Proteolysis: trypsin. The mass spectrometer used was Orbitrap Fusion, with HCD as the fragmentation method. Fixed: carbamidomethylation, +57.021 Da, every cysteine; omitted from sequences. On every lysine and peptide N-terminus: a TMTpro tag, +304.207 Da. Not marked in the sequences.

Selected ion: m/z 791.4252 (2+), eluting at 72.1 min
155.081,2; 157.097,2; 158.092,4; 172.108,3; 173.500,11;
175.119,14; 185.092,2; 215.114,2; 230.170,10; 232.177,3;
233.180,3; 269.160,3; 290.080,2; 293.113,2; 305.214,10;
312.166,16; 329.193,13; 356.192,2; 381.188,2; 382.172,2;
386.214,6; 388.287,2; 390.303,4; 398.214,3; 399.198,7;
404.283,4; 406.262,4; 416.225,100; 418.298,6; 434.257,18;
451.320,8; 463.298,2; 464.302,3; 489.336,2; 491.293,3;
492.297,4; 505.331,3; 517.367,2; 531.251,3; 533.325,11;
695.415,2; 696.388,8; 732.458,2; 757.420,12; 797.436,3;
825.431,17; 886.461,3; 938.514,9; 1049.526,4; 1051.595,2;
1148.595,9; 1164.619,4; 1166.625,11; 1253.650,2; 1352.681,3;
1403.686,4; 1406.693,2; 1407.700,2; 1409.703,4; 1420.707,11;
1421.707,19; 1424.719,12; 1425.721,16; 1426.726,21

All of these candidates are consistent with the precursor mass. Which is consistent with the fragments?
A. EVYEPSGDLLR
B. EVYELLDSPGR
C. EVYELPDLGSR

The peptide is EVYELLDSPGR (B). The number of matched b and y ions is 9 for A, 16 for B and 10 for C.

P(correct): 0.99
Interpreted peaks: y(4) = 416.225 | b(1) = 434.257 | b(4) = 825.431 | y(3)-NH3 = 312.166 | y(1) = 175.119 | y(3) = 329.193 | y(7) = 757.420 | b(7) = 1166.625 | b(2) = 533.325 | tag ion = 305.214 | y(10) = 1148.595 | b(5) = 938.514 | b(3) = 696.388 | y(4)-NH3 = 399.198 | a(1) = 406.262 | y(1)-NH3 = 158.092 | y(9) = 1049.526 | a(2) = 505.331 | y(4)-H2O = 398.214 | y(5) = 531.251 | y(8) = 886.461 | a(4) = 797.436 | PG internal = 155.081 | y(2)-NH3 = 215.114 | b(6) = 1051.595 | b(8) = 1253.650 | SP internal = 185.092 | YE internal = 293.113 | SP-CO internal = 157.097